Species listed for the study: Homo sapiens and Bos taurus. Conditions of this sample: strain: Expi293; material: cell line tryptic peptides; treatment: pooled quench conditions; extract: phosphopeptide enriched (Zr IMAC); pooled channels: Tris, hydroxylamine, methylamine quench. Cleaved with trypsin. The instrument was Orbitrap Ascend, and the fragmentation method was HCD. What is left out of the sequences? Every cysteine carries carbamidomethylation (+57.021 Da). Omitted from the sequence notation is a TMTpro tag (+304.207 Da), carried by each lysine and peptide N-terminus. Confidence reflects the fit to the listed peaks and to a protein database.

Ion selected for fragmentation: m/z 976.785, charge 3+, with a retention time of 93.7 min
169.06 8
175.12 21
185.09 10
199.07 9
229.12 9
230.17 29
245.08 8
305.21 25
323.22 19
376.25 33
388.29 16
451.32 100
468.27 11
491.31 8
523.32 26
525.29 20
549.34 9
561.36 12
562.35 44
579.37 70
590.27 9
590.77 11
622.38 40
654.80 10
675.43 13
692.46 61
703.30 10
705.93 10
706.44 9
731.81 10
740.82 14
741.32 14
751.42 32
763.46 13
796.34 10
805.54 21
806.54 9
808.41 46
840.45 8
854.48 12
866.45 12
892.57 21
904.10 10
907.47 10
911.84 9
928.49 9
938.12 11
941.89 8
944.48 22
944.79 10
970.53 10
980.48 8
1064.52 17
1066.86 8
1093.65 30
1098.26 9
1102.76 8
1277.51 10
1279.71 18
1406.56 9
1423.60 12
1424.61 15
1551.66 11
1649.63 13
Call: AFVEDS[Phospho]EDEDGAGEGGSSLLQK
Posterior probability: 99%
Calculated monoisotopic mass: 2927.3571 Da | Explained intensity: 58% | Bonds covered: 14 of 21 | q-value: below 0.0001 | Organism: Homo sapiens | Order not shown by the fragments: S6-D8, D10-A12, G13-E14, G15-S17
Ions assigned: int(VE) 229.12, int(ED) 245.08, tag ion 305.21, b1 376.25, y1 451.32, b2 523.32, y2-18 561.36, y2-17 562.35, y2 579.37, b3 622.38, y3-17 675.43, y3 692.46, b4 751.42, y4 805.54, b5 866.45, y5 892.57, b7-98 1064.52, y8 1093.65, b8 1277.51, y10 1279.71, b9 1406.56, b10-98 1423.60, b10-98+i 1424.61, b12-98 1551.66, b12 1649.63